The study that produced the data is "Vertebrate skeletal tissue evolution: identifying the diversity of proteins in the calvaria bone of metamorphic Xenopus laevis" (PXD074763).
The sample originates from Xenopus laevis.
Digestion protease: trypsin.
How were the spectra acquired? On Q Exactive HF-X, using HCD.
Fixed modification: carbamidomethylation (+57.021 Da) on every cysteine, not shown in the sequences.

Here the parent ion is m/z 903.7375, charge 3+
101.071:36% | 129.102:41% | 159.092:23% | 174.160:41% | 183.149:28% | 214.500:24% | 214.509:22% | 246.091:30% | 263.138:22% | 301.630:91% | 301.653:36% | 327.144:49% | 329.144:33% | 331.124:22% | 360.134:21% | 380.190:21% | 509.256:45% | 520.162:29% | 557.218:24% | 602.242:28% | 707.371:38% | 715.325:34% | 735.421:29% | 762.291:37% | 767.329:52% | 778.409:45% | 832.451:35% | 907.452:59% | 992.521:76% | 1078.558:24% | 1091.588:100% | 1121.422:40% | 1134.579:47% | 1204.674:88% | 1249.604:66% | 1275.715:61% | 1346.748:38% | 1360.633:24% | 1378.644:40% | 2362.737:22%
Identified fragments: y7 (707.371) | y8 (778.409) | y9 (907.452) | y12 (1134.579) | y13 (1249.604) | y14 (1378.644) | b2 (246.091) | b3 (360.134) | b4 (520.162) | b6 (762.291) | b10 (1121.422) | y1-H2O (129.102) | y14-H2O (1360.633) | EAGA internal (329.144)
Best candidate: NMNCIEMGGNPLEN[Deamidated]GGIEAGAFDGLK, 0.90
Mods: deamidation on N14
Chemical formula: C112H177N31O41S3
Calculated monoisotopic mass: 2708.1880 Da
Precursor error: +1.0 ppm
Matched intensity: 34%
Cleavages seen: 11 of 25
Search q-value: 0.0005
Species: Xenopus laevis
Order not fixed by the main ion series: N1-M2, I5-E6, M7-N10, P11-L12, G15-I17, G20-K26